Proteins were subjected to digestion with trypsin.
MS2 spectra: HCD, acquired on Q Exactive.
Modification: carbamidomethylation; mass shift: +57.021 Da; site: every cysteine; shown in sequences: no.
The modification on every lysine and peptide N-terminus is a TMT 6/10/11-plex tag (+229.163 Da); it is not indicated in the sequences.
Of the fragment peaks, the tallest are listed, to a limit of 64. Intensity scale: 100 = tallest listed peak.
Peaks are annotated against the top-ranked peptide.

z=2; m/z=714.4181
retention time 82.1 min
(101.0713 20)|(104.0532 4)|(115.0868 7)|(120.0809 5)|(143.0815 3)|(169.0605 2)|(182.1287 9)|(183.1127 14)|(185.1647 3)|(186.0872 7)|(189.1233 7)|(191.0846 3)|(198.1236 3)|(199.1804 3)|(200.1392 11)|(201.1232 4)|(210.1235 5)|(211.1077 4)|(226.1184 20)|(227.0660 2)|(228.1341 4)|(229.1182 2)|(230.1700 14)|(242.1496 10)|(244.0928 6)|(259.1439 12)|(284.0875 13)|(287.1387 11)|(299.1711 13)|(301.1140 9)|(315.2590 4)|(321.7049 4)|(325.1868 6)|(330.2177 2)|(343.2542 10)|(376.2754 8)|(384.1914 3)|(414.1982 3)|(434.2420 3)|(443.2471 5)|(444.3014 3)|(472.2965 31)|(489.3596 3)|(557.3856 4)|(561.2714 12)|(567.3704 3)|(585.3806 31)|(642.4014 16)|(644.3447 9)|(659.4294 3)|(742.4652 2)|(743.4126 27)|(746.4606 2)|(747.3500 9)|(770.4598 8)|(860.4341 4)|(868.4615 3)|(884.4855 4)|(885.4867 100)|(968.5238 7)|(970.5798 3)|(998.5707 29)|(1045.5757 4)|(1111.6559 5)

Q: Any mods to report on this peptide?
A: No modification to report.

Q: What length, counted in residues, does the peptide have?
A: A total of 11 residues.

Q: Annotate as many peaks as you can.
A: 189.1233 y2 | 343.2542 b1 | 472.2965 b2 | 585.3806 b3 | 642.4014 b4 | 770.4598 b5 | 885.4867 b6 | 998.5707 b7 | 1111.6559 b8 | 299.1711 y3-H2O | 567.3704 b3-H2O | 868.4615 b6-NH3 | 315.2590 a1 | 444.3014 a2 | 557.3856 a3 | 742.4652 a5 | 970.5798 a7 | 186.0872 int. GQ | 200.1392 int. QV-CO | 201.1232 int. DL-CO | 228.1341 int. QV | 229.1182 int. DL | 242.1496 int. IQ | 244.0928 int. QD | 301.1140 int. GQD | 414.1982 int. IGQD | 101.0713 imm(Q) | 230.1700 cleaved tag

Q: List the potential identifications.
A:
1) LEIGQDLIQVA, probability 0.99

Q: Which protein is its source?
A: Collagen alpha-3(VI) chain (COL6A3, P12111), residues 475 to 485.